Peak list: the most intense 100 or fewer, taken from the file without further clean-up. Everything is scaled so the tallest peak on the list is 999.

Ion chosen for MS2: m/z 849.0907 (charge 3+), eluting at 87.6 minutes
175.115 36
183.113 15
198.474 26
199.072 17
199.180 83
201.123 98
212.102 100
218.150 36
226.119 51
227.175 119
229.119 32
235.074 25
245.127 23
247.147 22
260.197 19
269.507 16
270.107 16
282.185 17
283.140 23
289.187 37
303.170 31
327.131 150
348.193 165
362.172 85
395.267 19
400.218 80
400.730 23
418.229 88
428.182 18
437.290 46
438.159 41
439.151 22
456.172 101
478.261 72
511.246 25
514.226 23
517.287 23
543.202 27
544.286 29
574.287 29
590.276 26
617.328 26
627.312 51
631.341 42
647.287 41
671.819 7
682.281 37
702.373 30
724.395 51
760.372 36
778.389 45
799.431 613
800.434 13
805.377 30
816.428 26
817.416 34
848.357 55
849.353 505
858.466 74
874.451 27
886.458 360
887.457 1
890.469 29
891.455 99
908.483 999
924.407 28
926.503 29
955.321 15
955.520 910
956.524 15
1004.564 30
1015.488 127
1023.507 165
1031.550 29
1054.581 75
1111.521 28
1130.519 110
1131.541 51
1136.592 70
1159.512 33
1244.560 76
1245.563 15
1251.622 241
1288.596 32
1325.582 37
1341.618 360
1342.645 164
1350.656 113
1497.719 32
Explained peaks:
218.150,y(2) +AK
289.187,y(3) +A
418.229,y(4) +E
517.287,y(5) +V
631.341,y(6) +N
702.373,y(7) +A
799.431,y(8) +P
400.218,y(8)^2
886.458,y(9) +S
1015.488,y(10) +E
1130.519,y(11) +D
1244.560,y(12) +N
1341.618,y(13) +P
227.175,b(2) +IL
891.455,b(8)
1004.564,b(9) +L
201.123,y(2)-NH3
199.180,a(2)
283.140,int(PAN)
327.131,int(PND)
456.172,int(EPND)
511.246,int(PANVE)
543.202,int(PNDES)
800.434,y(8) 13C
887.457,y(9) 13C
1245.563,y(12) 13C
First choice: ILLSVM(+15.99)SMLAEPNDESPANVEAAK, probability 65% or ILLSVMSM(+15.99)LAEPNDESPANVEAAK, probability 35%
Localization is not certain.
From protein: Ubiquitin-conjugating enzyme E2 2 (SMACR_03099, A0A8S8ZGY9)
Location: 120-143
Measured neutral mass: 2544.250 Da

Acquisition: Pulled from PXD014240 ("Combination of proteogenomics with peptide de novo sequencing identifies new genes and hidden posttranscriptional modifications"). organism=Sordaria macrospora. Proteogenomics study refining the genome annotation of the model fungus Sordaria macrospora by combining database searches, six-frame translation and de novo peptide sequencing. Wild-type mycelium was grown in different media (BMM, CM, SWG) and for different times (2 to 7 days) to cover developmental and physiological states, including detection of A-to-I RNA editing events. Sample conditions: strain: R19027 (wild type); genotype: wild type; genome: PRJNA391581; material: mycelium; time: 7 days; medium: BMM liquid medium; method: trypsin digestion, pH 8. The protein sample was treated with trypsin for digestion.